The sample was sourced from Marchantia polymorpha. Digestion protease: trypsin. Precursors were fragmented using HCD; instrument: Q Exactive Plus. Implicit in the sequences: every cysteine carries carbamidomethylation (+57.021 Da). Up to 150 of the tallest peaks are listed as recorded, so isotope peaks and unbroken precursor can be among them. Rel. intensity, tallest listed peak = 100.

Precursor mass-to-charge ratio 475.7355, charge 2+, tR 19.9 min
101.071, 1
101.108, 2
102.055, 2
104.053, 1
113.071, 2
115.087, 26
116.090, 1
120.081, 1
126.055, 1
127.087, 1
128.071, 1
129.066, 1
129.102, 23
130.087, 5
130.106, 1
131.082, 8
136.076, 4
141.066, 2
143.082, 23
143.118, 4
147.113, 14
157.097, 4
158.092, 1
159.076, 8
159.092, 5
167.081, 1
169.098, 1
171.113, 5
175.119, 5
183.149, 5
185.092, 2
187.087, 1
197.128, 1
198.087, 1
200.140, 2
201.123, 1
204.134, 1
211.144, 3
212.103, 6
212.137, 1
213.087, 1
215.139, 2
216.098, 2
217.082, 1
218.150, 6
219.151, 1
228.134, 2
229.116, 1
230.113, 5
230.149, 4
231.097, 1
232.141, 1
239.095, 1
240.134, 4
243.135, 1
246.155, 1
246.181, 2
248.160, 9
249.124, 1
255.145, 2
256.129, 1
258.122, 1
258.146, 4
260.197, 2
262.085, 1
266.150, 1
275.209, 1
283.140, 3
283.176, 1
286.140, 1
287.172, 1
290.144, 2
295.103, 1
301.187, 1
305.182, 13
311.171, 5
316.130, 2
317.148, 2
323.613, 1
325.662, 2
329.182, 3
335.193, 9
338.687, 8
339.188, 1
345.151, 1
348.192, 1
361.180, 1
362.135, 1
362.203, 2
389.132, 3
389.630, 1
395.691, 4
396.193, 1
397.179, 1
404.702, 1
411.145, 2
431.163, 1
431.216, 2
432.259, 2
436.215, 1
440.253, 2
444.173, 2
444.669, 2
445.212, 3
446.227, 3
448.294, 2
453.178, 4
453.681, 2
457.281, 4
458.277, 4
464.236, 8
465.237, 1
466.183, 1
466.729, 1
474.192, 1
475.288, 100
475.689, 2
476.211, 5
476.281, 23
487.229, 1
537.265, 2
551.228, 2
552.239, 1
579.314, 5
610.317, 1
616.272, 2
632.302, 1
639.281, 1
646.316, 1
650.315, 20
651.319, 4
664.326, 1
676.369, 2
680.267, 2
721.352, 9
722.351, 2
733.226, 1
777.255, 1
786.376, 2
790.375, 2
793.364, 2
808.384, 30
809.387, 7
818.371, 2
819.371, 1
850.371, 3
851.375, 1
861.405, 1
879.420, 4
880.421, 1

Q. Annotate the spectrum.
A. 101.108 immonium K, 102.055 immonium E, 115.087 a2, 116.090 a2 13C, 129.102 y1-H2O, 130.087 y1-NH3, 130.106 y1-H2O 13C, 131.082 internal AS-CO, 141.066 internal AS-H2O, 143.082 b2, 147.113 y1, 159.076 internal AS, 159.092 immonium W, 212.103 b3-H2O, 217.082 internal ES, 230.113 b3, 230.149 y2-H2O, 248.160 y2, 258.122 internal AW, 283.140 b4-H2O, 316.130 internal WE, 317.148 y5-NH3²⁺, 325.662 y5²⁺, 335.193 y3, 361.180 y6²⁺, 395.691 y7-H2O²⁺, 396.193 y7-H2O²⁺ 13C, 446.227 y4-H2O, 464.236 y4, 465.237 y4 13C, 466.729 precursor-H2O²⁺, 487.229 b5, 616.272 b6, 632.302 y5-H2O, 650.315 y5, 651.319 y5 13C, 721.352 y6, 722.351 y6 13C, 790.375 y7-H2O, 808.384 y7, 809.387 y7 13C, 861.405 y8-H2O, 879.420 y8, 880.421 y8 13C

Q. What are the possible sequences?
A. AASAWESTK
P(correct): 90%

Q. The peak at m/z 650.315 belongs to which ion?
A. The peak at m/z 650.315 comes from y5, that is, the last 5 residues (WESTK), charge 1+.

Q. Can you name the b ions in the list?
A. b2, b3, b5 and b6.

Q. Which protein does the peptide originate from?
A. Uncharacterized protein (AXG93_4698s1100, A0A176VHW0), residues 57 to 65.